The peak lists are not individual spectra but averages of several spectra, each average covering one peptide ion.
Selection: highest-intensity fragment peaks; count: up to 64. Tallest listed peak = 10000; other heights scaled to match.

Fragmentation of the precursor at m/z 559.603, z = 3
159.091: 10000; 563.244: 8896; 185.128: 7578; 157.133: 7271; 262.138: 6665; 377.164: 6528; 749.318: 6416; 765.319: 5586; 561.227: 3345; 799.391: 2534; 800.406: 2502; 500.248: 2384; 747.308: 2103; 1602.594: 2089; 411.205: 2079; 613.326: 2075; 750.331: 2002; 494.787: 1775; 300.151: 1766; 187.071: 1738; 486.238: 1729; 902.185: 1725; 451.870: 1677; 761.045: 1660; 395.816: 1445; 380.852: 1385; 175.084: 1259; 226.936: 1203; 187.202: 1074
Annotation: 262.138 -> y(2)+, 377.164 -> y(3)+, 563.244 -> y(4)+, 765.319 -> y(5)+, 185.128 -> b(2)+, 500.248 -> b(4)+, 613.326 -> b(5)+, 799.391 -> b(7)+, 747.308 -> y(5)-H2O+, 157.133 -> a(2)+, 187.071 -> AD internal, 300.151 -> LAD internal, 486.238 -> WLAD internal, 159.091 -> imm. W, 800.406 -> b(7)+ isotope
Proposed sequence: ALEWLADIW[Oxidation]WDDK
Match confidence: firm, 98%
Modified residues: oxidation on W9 | Intensity explained: 70% | Order not fixed by the main ion series: A1-L2, E3-W4, A6-D7, D12-K13

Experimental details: How were the ions fragmented? By HCD.